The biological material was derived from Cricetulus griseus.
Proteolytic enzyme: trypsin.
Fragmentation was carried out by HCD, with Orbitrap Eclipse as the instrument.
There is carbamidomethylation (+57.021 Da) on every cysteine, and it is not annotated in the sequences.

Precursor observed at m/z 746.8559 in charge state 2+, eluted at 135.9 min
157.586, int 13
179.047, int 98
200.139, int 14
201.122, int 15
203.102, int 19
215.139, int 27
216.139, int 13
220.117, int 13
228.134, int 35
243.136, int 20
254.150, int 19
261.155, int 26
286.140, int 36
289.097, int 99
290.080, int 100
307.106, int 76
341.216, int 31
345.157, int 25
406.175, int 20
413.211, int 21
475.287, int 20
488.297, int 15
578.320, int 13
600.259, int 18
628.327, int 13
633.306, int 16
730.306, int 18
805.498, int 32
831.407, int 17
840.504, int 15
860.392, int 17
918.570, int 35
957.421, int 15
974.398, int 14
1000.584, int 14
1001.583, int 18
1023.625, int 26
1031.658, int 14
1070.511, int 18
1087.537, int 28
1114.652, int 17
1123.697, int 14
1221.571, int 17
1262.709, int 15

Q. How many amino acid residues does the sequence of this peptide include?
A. A total of 13 residues.

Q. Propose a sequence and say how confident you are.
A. GDLENAFLNLVQC
Estimated probability: 99%
Close rivals: none

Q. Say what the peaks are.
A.
179.047,y1 +C
307.106,y2 +Q
406.175,y3 +V
633.306,y5 +NL
286.140,b3 +GDL
600.259,b6 +ENA
1087.537,b10
289.097,y2-H2O
290.080,y2-NH3
730.306,b7-NH3
957.421,b9-NH3
1070.511,b10-NH3
341.216,int(LNL)

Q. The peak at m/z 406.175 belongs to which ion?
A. The identity of the m/z 406.175 peak is y3: the last 3 residues (VQC), charge 1+.

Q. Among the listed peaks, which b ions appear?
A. b3, b6 and b10.

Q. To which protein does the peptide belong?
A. Annexin (Anxa2, A0A8C2QG32), residues 250 to 262.

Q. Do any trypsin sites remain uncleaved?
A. Count: 0.